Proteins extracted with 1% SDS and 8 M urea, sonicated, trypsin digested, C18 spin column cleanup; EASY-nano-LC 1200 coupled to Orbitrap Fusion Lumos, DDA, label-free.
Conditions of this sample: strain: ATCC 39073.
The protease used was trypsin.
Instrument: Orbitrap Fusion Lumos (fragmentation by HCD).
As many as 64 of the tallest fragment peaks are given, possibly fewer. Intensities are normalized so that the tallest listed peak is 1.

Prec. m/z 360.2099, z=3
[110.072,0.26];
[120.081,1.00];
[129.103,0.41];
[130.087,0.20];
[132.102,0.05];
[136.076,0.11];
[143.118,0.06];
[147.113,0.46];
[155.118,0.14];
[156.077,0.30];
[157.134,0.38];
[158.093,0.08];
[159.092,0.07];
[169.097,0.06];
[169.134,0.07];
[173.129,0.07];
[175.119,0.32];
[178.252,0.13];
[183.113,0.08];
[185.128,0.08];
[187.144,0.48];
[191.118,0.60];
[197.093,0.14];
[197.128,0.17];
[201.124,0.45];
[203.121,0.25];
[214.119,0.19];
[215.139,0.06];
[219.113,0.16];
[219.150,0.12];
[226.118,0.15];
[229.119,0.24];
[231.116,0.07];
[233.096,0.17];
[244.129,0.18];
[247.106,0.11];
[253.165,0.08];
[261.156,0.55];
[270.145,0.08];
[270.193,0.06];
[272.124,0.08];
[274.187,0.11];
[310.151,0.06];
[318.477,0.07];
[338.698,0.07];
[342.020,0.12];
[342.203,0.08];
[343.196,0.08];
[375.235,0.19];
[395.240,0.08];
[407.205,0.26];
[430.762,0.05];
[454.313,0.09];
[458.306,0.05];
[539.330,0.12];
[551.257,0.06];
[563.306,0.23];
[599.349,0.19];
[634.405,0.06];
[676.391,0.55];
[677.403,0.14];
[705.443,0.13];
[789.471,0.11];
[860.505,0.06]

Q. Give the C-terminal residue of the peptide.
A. The residue is histidine (H).

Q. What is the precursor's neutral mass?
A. 1077.608 Da, where the mass equals 3 times (m/z − 1.00728).

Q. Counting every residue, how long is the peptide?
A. 10 residues long.

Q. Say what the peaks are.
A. y1 = 156.08, y3 = 310.15, y4 = 407.21, y5 = 563.31, y6 = 676.39, y6^2+ = 338.70, y7 = 789.47, y7^2+ = 395.24, y8 = 860.51, y8^2+ = 430.76, b2 = 219.11, a2 = 191.12, internal AIIR = 454.31, H immonium = 110.07, F immonium = 120.08

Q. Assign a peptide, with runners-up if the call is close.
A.
  AFAIIRPPGH, probability 99%